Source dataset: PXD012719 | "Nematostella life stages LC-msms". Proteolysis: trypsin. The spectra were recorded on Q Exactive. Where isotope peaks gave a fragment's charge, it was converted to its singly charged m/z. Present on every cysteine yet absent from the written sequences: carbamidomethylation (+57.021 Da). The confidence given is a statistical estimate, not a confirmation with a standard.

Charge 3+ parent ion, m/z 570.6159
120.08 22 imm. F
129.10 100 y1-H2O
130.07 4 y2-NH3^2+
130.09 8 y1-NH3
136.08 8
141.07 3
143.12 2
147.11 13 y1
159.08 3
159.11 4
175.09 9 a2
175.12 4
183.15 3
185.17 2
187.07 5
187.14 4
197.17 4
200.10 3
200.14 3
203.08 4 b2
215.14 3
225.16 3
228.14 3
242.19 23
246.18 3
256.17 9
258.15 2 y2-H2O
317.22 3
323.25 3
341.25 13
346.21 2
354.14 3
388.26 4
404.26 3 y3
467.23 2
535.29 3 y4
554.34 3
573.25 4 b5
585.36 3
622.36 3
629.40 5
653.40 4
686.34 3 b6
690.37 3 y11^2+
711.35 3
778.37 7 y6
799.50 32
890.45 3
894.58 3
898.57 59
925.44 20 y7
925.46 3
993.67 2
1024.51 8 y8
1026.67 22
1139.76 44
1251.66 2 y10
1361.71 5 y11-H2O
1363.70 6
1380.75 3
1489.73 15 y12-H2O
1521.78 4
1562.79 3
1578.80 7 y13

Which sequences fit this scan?
MAQQNLVFNEMKEK, probability 99%

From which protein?
Uncharacterized protein (NEMVEDRAFT_v1g50857, A7SRZ4), residues 123 to 136.

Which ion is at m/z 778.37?
m/z 778.37 is identified as y6, representing the last 6 residues (NEMKEK), charge 1+.

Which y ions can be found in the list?
y1, y3, y4, y6, y7, y8, y10, y11 and y13.

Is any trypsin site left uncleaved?
1, namely after K12.